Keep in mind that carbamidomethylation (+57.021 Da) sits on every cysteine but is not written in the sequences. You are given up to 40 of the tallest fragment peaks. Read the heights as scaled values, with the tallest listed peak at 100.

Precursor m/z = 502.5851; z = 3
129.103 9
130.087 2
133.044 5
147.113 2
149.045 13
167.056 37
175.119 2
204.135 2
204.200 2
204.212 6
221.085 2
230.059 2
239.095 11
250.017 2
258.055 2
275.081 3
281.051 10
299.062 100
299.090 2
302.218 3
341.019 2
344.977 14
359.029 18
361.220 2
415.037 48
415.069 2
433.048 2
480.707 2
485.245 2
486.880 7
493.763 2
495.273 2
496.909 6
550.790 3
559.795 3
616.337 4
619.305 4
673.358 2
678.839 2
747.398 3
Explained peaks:
496.909,p-NH3+++
133.044,a1
616.337,y10++
619.305,y5
275.081,b2
559.795,y9++
747.398,y6
550.790,y9-H2O++
361.220,y3
495.273,y8++
673.358,y11++
175.119,y1
258.055,b2-NH3
Candidate sequences:
1. CNLENKKEEVSR 0.90
Chemical formula: C60H104N20O23S
Precursor error: +2.0 ppm
Matched intensity: 12%
Bond coverage: 8 of 11
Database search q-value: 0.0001
Protein: Nucleoprotein TPR (TPR, P12270)
Taxon: Homo sapiens
Measured neutral mass: 1504.733 Da
Order taken from the database: N5-K6, V10-S11

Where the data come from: The sample was sourced from Homo sapiens. The sample: strain: NB4; material: cells; extract: neutravidin pulldown of biotinylated proteins; method: BioID, label-free DDA, Q Exactive HF-X. Digestion protease: trypsin. Fragmentation type: HCD.